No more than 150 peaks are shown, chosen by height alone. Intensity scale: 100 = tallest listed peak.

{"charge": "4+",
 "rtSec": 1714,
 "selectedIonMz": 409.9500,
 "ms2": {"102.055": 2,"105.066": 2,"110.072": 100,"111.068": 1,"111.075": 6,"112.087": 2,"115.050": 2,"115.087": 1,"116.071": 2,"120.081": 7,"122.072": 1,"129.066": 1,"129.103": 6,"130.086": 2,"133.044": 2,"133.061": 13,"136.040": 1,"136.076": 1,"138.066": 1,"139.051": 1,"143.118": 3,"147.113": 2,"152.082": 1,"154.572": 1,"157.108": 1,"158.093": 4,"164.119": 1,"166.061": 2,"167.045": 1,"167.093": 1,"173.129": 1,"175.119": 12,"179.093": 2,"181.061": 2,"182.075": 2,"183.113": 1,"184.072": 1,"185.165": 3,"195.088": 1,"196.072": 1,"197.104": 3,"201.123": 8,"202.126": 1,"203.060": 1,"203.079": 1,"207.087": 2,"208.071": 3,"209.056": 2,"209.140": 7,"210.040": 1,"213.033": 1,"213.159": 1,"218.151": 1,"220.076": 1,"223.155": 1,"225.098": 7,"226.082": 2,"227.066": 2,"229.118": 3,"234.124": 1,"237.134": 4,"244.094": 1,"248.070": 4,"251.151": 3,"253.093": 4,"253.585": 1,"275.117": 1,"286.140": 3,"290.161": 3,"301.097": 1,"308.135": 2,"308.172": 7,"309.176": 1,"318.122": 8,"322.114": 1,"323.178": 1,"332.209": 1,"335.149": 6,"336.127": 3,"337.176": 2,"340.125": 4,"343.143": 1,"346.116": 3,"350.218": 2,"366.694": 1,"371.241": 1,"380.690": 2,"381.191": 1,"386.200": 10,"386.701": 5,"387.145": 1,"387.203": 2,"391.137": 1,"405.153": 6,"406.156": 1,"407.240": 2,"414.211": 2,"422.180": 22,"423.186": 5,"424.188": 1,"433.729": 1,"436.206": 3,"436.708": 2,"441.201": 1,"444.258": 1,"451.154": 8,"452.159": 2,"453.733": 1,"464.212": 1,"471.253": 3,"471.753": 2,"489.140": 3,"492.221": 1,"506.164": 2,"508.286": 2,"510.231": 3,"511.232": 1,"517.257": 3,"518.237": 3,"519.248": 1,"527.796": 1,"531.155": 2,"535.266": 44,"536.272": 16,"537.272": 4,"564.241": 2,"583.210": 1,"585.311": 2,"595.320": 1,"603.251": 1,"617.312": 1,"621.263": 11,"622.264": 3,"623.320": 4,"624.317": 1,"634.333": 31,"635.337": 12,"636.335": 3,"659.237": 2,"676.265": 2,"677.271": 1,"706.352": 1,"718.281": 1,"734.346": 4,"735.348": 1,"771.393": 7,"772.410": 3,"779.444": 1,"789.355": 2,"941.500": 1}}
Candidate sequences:
* DQSHDLGLHVLSC(cam)R (0.99)
Elemental formula: C67H109N23O23S; Calculated monoisotopic mass: 1635.7787 Da; Protein: Pappalysin-1 (PAPPA, Q13219); Position in protein: 1127-1140; Stretches of unproven order: D1-Q2, S3-H4, G7-L8
Labelled peaks: 110.072 immonium H, 111.075 immonium H isotope, 112.087 immonium R-NH3, 133.044 immonium C(cam), 157.108 y1-H2O, 158.093 y1-NH3, 173.129 int(LS-CO), 175.119 y1, 183.113 int(LS-H2O), 185.165 int(VL-CO), 197.104 int(SH-CO), 201.123 int(LS), 202.126 int(LS) isotope, 203.079 y3-NH3++, 207.087 int(SH-H2O), 209.140 int(HV-CO), 213.159 int(VL), 220.076 int(SC(cam)-CO), 223.155 int(LH-CO), 225.098 int(SH), 226.082 b2-H2O, 227.066 b2-NH3, 229.118 int(DL), 237.134 int(HV), 244.094 b2, 248.070 int(SC(cam)), 251.151 int(LH), 253.093 int(HD), 286.140 int(DLG), 308.172 int(GLH), 309.176 int(GLH) isotope, 318.122 y2-NH3, 322.114 int(SHD-H2O), 335.149 y2, 340.125 int(SHD), 350.218 int(LHV), 386.200 y6++, 386.701 y6++ isotope, 387.203 y6++ 2nd isotope, 405.153 y3-NH3, 406.156 y3-NH3 isotope, 407.240 int(GLHV), 422.180 y3, 423.186 y3 isotope, 424.188 y3 2nd isotope, 451.154 b4-NH3, 452.159 b4-NH3 isotope, 471.253 y8++, 471.753 y8++ isotope, 517.257 y4-H2O, 518.237 y4-NH3, 527.796 y9++, 535.266 y4, 536.272 y4 isotope, 537.272 y4 2nd isotope, 583.210 b5, 585.311 y10++, 617.312 y5-NH3, 634.333 y5, 635.337 y5 isotope, 636.335 y5 2nd isotope, 771.393 y6, 941.500 y8

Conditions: The analysed material came from Homo sapiens. Sample conditions: material: cell culture supernatant; extract: secreted protein fraction; treatment: interleukin 1-beta; method: data-dependent LC-MS/MS, Q Exactive, label-free. Cleavage enzyme: trypsin. Fragmented by HCD.